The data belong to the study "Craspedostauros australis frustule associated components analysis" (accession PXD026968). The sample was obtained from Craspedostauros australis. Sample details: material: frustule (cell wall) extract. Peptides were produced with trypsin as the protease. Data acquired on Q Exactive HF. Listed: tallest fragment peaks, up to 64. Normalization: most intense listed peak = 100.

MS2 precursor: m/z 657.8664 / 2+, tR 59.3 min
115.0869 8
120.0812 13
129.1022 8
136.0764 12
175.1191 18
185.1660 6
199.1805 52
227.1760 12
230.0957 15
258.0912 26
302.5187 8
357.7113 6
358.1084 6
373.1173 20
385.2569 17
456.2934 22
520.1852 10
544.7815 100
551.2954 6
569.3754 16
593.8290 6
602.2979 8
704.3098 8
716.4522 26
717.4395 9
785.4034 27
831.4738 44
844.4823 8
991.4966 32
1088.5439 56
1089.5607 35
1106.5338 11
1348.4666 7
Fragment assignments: 120.0812 = imm(F); 175.1191 = y1; 199.1805 = a2; 227.1760 = b2; 230.0957 = internal-PC[+57.0215]-CO; 258.0912 = internal-PC[+57.0215]; 373.1173 = internal-PC[+57.0215]D; 385.2569 = y3; 456.2934 = y4; 520.1852 = internal-PC[+57.0215]DF; 544.7815 = y9 2+; 569.3754 = y5; 704.3098 = internal-PC[+57.0215]DFLA; 716.4522 = y6; 831.4738 = y7; 991.4966 = y8; 1088.5439 = y9
Suggested sequence: LIPC[+57.0215]DFLAPIR - very high
Modifications: carbamidomethylation on C4 | Monoisotopic mass: 1313.7166 Da | Matched intensity: 74% | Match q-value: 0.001 | From protein: Glucose-6-phosphate isomerase (CAUS1442_LOCUS5459, A0A7R9WRX9) | Residues: 59-69 | Species: Craspedostauros australis